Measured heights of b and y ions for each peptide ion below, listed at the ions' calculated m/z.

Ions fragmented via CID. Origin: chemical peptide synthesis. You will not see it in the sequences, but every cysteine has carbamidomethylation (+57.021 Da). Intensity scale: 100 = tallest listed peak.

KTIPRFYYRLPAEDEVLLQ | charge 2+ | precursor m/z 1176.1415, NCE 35
343.234 [1] b3
373.245 [1] y3
440.287 [1] b4
472.313 [1] y4
596.388 [3] b5
601.356 [1] y5
613.346 [3] b9 2+
669.888 [1] b10 2+
716.383 [1] y6
718.414 [1] b11 2+
723.385 [1] y12 2+
743.456 [1] b6
804.917 [3] y13 2+
818.454 [22] b13 2+
845.425 [2] y7
875.967 [100] b14 2+
878.451 [3] y14 2+
906.520 [3] b7
916.462 [1] y8
940.489 [16] b15 2+
956.502 [1] y15 2+
990.023 [7] b16 2+
1005.028 [10] y16 2+
1013.515 [3] y9
1046.565 [15] b17 2+
1061.570 [6] y17 2+
1069.583 [3] b8
1103.107 [33] b18 2+
1112.094 [19] y18 2+
1126.599 [1] y10
1225.684 [4] b9
1282.700 [2] y11
1338.768 [3] b10
1435.821 [1] b11
1445.763 [3] y12
1506.858 [1] b12
1608.827 [3] y13
1635.901 [1] b13
1750.927 [2] b14
1755.895 [4] y14
1879.970 [1] b15
1911.996 [1] y15
1979.039 [1] b16

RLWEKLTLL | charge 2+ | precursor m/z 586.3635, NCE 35
245.186 [15] y2
270.192 [6] b2
293.161 [1] b4 2+
294.210 [1] y5 2+
346.234 [7] y3
357.208 [2] b5 2+
413.750 [19] b6 2+
451.771 [1] y7 2+
456.272 [50] b3
459.318 [1] y4
464.274 [33] b7 2+
508.313 [12] y8 2+
520.816 [100] b8 2+
713.409 [24] b5
716.455 [3] y6
826.493 [46] b6
902.535 [1] y7
927.541 [24] b7
1015.619 [2] y8
1040.625 [4] b8

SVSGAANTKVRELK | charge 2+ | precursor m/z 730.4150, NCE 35
260.197 [7] y2
274.140 [2] b3
331.161 [2] b4
389.239 [1] y3
402.198 [4] b5
437.279 [2] y7 2+
458.248 [1] b10 2+
473.235 [4] b6
494.301 [2] y8 2+
529.819 [14] y9 2+
536.299 [6] b11 2+
545.341 [25] y4
565.338 [5] y10 2+
587.278 [9] b7
593.849 [21] y11 2+
600.820 [32] b12 2+
637.365 [100] y12 2+
644.409 [27] y5
657.362 [38] b13 2+
686.899 [10] y13 2+
688.326 [9] b8
772.504 [18] y6
816.421 [6] b9
873.552 [21] y7
915.489 [19] b10
987.595 [30] y8
1058.632 [30] y9
1071.591 [8] b11
1129.669 [5] y10
1186.690 [10] y11
1200.633 [26] b12
1273.722 [14] y12
1313.717 [9] b13

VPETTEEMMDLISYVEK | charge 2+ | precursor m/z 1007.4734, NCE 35
326.171 [3] b3
375.224 [12] y3
427.219 [3] b4
528.266 [4] b5
538.287 [17] y4
549.281 [1] y9 2+
625.319 [71] y5
657.309 [10] b6
738.403 [30] y6
786.352 [15] b7
794.368 [1] y13 2+
844.892 [1] y14 2+
851.487 [35] y7
917.392 [17] b8
957.939 [100] y16 2+
966.514 [48] y8
1048.433 [13] b9
1097.555 [57] y9
1163.459 [33] b10
1228.595 [53] y10
1276.544 [21] b11
1357.638 [52] y11
1389.628 [30] b12
1476.660 [2] b13
1486.680 [35] y12
1587.728 [27] y13
1639.723 [5] b14
1688.776 [26] y14
1738.791 [6] b15
1817.818 [12] y15
1867.834 [2] b16
1914.871 [1] y16

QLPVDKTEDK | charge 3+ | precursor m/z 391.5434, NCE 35
131.574 [1] y2 2+
147.113 [5] y1
196.095 [12] y3 2+
242.150 [4] b2
246.619 [3] y4 2+
262.140 [19] y2
310.666 [1] y5 2+
339.203 [1] b3
341.200 [1] b6 2+
391.182 [1] y3
417.714 [7] y7 2+
438.271 [6] b4
456.245 [4] b8 2+
466.240 [100] y8 2+
492.230 [12] y4
513.759 [8] b9 2+
522.782 [1] y9 2+
553.298 [1] b5
620.325 [1] y5
681.393 [1] b6
735.352 [2] y6
782.441 [1] b7
834.420 [1] y7
911.483 [1] b8
931.473 [1] y8

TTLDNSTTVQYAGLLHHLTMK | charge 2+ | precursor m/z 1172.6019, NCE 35
379.201 [8] y3
431.214 [1] b4
492.285 [12] y4
545.257 [3] b5
560.818 [1] y10 2+
629.344 [31] y5
632.289 [3] b6
642.350 [1] y11 2+
733.336 [6] b7
766.403 [41] y6
806.437 [5] y14 2+
834.384 [4] b8
856.961 [6] y15 2+
858.434 [1] b16 2+
879.487 [44] y7
900.477 [7] y16 2+
926.963 [5] b17 2+
933.452 [8] b9
957.499 [100] y17 2+
983.505 [11] b18 2+
992.571 [18] y8
1015.012 [24] y18 2+
1034.029 [22] b19 2+
1049.592 [74] y9
1061.511 [8] b10
1120.630 [67] y10
1122.078 [29] y20 2+
1224.574 [5] b11
1283.693 [76] y11
1295.611 [5] b12
1352.633 [2] b13
1411.751 [73] y12
1465.717 [6] b14
1510.820 [39] y13
1578.801 [6] b15
1611.868 [32] y14
1712.915 [18] y15
1715.860 [27] b16
1799.947 [10] y16
1852.919 [14] b17
1913.990 [3] y17
1966.003 [15] b18

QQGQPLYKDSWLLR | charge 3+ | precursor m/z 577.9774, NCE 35
175.119 [1] y1
201.147 [1] y3 2+
257.124 [1] b2
288.203 [2] y2
294.187 [1] y4 2+
314.146 [6] b3
337.703 [1] y5 2+
395.216 [1] y6 2+
401.287 [5] y3
442.204 [1] b4
459.264 [6] y7 2+
472.253 [1] b8 2+
529.767 [1] b9 2+
539.257 [1] b5
540.795 [6] y8 2+
587.366 [3] y4
597.338 [1] y9 2+
645.864 [100] y10 2+
652.341 [1] b6
666.323 [1] b11 2+
674.398 [4] y5
722.865 [1] b12 2+
738.404 [13] y12 2+
779.407 [1] b13 2+
789.425 [6] y6
802.433 [1] y13 2+
815.405 [1] b7
917.520 [2] y7
943.500 [1] b8
1058.526 [1] b9
1080.584 [1] y8
1290.720 [1] y10